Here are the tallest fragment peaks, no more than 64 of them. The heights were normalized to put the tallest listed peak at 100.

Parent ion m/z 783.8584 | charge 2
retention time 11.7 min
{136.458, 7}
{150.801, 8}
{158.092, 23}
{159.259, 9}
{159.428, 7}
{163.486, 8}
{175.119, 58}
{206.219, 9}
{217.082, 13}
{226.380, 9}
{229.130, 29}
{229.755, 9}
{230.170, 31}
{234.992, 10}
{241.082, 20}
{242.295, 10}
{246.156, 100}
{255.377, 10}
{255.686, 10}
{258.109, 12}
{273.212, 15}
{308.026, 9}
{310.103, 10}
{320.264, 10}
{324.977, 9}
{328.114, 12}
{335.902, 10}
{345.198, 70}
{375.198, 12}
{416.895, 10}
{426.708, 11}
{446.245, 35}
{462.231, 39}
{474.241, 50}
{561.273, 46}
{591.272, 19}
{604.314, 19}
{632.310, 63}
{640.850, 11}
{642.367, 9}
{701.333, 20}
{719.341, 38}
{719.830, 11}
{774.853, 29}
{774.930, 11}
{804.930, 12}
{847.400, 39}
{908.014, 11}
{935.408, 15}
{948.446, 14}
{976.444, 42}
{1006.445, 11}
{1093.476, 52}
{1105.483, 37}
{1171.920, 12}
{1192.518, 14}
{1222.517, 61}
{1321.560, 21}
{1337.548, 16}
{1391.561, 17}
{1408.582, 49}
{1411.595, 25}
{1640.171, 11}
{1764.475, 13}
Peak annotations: {"175.119": "y(1)", "246.156": "y(2)", "375.198": "y(3)", "462.231": "y(4)", "591.272": "y(5)", "935.408": "y(8)", "1006.445": "y(9)", "1093.476": "y(10)", "1222.517": "y(11)", "345.198": "b(1)", "474.241": "b(2)", "561.273": "b(3)", "632.310": "b(4)", "719.341": "b(5)", "847.400": "b(6)", "976.444": "b(7)", "1105.483": "b(8)", "1192.518": "b(9)", "1321.560": "b(10)", "158.092": "y(1)-NH3", "229.130": "y(2)-NH3", "701.333": "b(5)-H2O", "446.245": "a(2)", "604.314": "a(4)", "948.446": "a(7)", "774.853": "prec-H2O²⁺", "217.082": "ES internal", "258.109": "QE internal", "230.170": "intact tag"}
Proposed peptide: (tmt)-DESASQEESEAR - high
Precursor mass error: +0.9 ppm
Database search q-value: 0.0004
Protein's organism: Rattus norvegicus
Observed mass: 1565.702 Da
Stretches of unproven order: none

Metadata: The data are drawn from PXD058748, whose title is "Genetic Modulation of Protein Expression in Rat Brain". organism=Rattus norvegicus. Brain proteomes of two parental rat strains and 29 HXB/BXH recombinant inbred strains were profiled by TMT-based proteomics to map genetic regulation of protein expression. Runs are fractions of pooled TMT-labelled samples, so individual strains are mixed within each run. The sample: material: whole brain. Peptides were generated by digestion with trypsin. The instrument was Orbitrap Fusion, and the fragmentation method was HCD.